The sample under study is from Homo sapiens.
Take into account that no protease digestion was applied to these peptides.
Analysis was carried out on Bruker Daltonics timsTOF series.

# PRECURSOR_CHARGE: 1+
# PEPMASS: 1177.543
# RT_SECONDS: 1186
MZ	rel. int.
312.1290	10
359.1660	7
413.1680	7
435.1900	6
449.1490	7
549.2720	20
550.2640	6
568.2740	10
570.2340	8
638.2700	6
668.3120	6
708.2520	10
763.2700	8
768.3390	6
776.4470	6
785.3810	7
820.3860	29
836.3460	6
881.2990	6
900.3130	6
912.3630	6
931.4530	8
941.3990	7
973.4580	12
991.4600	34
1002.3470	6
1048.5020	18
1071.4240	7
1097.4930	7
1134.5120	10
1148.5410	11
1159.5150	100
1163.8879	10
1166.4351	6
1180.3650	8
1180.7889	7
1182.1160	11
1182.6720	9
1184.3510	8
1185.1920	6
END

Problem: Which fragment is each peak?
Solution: 549.2720 y4; 768.3390 b7-NH3; 785.3810 b7; 820.3860 y7; 931.4530 y8-H2O; 973.4580 b9; 1048.5020 y9; 1159.5150 parent-H2O

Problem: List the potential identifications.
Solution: EVEVGDRTSW - 0.99

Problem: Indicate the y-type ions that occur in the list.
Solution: y4, y7 and y9.